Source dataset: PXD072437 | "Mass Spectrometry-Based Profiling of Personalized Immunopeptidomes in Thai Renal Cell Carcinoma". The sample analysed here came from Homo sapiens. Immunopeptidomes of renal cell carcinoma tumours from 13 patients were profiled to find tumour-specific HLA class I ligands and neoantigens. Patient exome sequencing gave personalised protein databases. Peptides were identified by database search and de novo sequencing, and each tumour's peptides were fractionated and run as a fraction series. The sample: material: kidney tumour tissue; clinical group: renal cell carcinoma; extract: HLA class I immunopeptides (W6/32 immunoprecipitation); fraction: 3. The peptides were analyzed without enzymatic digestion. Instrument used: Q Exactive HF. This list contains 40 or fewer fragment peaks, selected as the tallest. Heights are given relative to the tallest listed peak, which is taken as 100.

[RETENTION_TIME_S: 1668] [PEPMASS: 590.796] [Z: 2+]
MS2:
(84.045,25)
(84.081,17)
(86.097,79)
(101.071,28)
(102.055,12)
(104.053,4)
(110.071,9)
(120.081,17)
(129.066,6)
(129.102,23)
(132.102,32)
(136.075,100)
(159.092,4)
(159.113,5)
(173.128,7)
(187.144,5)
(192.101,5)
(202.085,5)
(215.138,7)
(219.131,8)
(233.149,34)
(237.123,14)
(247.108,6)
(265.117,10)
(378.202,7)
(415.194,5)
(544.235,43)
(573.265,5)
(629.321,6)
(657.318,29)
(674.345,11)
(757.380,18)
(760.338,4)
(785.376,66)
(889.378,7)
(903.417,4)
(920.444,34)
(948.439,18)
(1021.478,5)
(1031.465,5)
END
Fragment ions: 136.075 immonium Y, 86.097 immonium L/I, 785.376 b6+, 544.235 b4+, 233.149 y2+, 920.444 a7+, 132.102 y1+, 657.318 b5+, 101.071 immonium Q, 84.045 immonium E-H2O, 948.439 b7+, 757.380 a6+, 237.123 internal YT-CO, 102.055 immonium E, 265.117 internal YT, 215.138 y2-H2O+, 378.202 y3-H2O+, 629.321 a5+, 247.108 internal YT-H2O, 415.194 b3+
Peptide: REEELQYTL [99%]
Modified residues: none
Elemental formula: C51H81N13O19
Calculated mass: 1179.5772 Da
Explained intensity: 78%
Cleavages seen: 6 of 8
From protein: Multimerin-2 (MMRN2, Q9H8L6)
Residues: 390-398
Measured neutral mass: 1179.577 Da